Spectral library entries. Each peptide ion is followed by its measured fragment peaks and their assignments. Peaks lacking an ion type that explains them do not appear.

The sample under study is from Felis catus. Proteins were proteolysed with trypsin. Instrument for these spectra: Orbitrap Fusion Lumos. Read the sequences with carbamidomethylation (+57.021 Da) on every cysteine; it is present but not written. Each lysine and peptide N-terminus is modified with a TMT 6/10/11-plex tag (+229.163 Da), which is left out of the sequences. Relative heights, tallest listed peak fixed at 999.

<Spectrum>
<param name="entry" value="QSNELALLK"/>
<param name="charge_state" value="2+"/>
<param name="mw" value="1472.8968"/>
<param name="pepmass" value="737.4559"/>
<MZ>230.170 358.228 376.276 445.260 489.360 559.306 602.443 673.483 688.347 728.451 728.944 786.567 801.432 872.467 915.608 985.554 1098.641 1116.679</MZ>
<y>999 184 702 91 345 110 139 189 254 195 403 147 169 355 84 369 215 245</y>
<ann>"whole tag" "b1" "y1" "b2" "y2" "b3" "y3" "y4" "b4" "precursor-H2O^2" "precursor-NH3^2" "y5" "b5" "b6" "y6" "b7" "b8" "y8"</ann>
</Spectrum>
Match confidence: 99%